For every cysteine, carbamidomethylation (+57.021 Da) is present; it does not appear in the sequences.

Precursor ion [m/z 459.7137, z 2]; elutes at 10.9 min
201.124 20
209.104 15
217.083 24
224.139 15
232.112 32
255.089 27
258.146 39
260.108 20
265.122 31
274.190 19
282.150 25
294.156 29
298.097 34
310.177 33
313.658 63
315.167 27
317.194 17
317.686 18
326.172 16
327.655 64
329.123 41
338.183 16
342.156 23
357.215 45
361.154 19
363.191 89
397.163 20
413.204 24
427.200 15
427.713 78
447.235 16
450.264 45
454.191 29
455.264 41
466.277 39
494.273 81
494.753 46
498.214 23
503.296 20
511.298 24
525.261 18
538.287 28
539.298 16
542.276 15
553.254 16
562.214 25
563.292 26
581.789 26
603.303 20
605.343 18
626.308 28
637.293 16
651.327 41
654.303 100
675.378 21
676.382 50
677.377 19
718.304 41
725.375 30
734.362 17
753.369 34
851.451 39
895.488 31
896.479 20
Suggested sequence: K(lac)GVHCVM(ox) (high)
Modifications: lactylation on K1 and oxidation on M7
Formula: C37H63N11O12S2
Intensity explained: 39%
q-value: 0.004
Source protein: FLYWCH family member 2 (FLYWCH2, Q96CP2)
Protein positions: 60-66
Taxon: Homo sapiens
Specificity: one end was not made by the enzyme
Order taken from the database: none
Assigned peaks:
201.124	y2-CH4SO
258.146	b2
265.122	y2
294.156	int. GVH
327.655	b5^2
357.215	b3
361.154	y3-CH4SO
397.163	int. VHC
427.713	p-CH4SO^2
454.191	int. GVHC
466.277	a4
494.273	b4
498.214	y4-CH4SO
562.214	y4
626.308	a5
654.303	b5
718.304	y6
725.375	a6
753.369	b6

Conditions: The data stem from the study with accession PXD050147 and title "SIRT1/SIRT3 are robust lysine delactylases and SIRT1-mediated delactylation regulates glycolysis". Organism: Homo sapiens. Conditions of this sample: strain: HepG2; material: cells; health: hepatoblastoma; genotype: SIRT1 knockout; extract: lysine lactylation peptide enrichment (pan anti-Kla). Digestion was done with trypsin. MS2 spectra: HCD, acquired on Q Exactive HF.